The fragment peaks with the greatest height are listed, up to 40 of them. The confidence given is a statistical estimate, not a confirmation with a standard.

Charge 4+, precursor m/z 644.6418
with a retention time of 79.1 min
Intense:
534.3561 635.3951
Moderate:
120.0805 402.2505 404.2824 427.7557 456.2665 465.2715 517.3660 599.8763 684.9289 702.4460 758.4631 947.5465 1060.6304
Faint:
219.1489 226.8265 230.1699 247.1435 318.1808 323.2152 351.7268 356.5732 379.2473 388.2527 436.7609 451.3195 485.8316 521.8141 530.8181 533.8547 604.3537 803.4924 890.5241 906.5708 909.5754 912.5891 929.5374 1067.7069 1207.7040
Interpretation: (tmtpro)-VIQGTSGLFVAMPSK(tmtpro)K(tmtpro)
Match probability: 0.99
Could also be: none close
Monoisotopic mass: 2574.5389 Da
Precursor mass error: -0.3 ppm
Explained intensity: 71%
From protein: Putative septation protein SpoVG (spoVG, Q6MJH6)
Location: 35-50
Taxon: Bdellovibrio bacteriovorus
Measured neutral mass: 2574.538 Da
Stretches of unproven order: Q3-G4, S14-K15
Fragment ions:
m/z 120.0805: imm. F
m/z 219.1489: int(FV-28)
m/z 247.1435: int(FV)
m/z 318.1808: int(GLF)
m/z 356.5732: y(4)^3
m/z 404.2824: b(1)
m/z 451.3195: y(1)
m/z 485.8316: y(3)^2
m/z 517.3660: b(2)
m/z 534.3561: y(4)^2
m/z 599.8763: y(5)^2
m/z 635.3951: y(6)^2
m/z 684.9289: y(7)^2
m/z 702.4460: b(4)
m/z 758.4631: y(8)^2
m/z 803.4924: b(5)
m/z 890.5241: b(6)
m/z 929.5374: b(7)-18
m/z 947.5465: b(7)
m/z 1060.6304: b(8)
m/z 1067.7069: y(4)
m/z 1207.7040: b(9)

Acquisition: Sample organism: Bdellovibrio bacteriovorus HD100. The sample: strain: HD100 and K-12 MG1655; material: cell pellet; genotype: wild type; medium: Ca/HEPES buffer. The digestion used trypsin. Spectra were acquired on Orbitrap Fusion Lumos.